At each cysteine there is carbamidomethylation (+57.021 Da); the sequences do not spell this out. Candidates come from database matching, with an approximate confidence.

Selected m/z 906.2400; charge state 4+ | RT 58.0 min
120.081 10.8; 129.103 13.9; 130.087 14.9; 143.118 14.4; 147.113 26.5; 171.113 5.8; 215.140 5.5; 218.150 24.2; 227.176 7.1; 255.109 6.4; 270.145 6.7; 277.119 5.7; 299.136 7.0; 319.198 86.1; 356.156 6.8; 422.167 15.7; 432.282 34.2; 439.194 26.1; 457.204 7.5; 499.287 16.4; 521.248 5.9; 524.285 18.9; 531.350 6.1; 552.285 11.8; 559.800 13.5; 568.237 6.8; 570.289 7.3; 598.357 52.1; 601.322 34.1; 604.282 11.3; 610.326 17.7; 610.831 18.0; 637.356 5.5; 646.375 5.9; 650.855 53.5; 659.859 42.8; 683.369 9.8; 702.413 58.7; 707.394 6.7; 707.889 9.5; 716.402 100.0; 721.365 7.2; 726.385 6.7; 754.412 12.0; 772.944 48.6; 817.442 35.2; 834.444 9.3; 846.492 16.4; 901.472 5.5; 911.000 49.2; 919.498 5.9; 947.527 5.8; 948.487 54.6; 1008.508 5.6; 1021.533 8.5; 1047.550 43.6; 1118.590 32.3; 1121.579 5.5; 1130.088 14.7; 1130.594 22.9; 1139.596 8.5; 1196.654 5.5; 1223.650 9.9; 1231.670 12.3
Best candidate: (ac)-GITSVVPSHQATVLLFEPSNGTLLAVMDGNVITAK
Match probability: 90%
Chemical formula: C161H265N41O51S
Precursor error: +5.1 ppm
Share of listed intensity explained: 46%
Bond coverage: 12 of 34
Taxon: Homo sapiens
Ion assignments:
  120.08 imm. F
  129.10 y1-H2O
  130.09 y1-NH3
  143.12 int(AV-CO)
  147.11 y1
  171.11 int(AV)
  215.14 int(IT)
  218.15 y2
  227.18 int(LL)
  277.12 int(FE)
  299.14 int(PSN)
  319.20 y3
  356.16 int(PSNG)
  432.28 y4
  457.20 int(PSNGT)
  521.25 int(PSHQA)
  531.35 y5
  559.80 y11++
  570.29 int(PSNGTL)
  702.41 y7
  707.89 b14-H2O++
  817.44 y8
  948.49 y9
  1047.55 y10
  1118.59 y11
  1130.59 b22-H2O++
  1139.60 b22++
  1231.67 y12

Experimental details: The specimen is from Homo sapiens. The peptides come from proteins digested with trypsin. The technique used to fragment the peptides was HCD.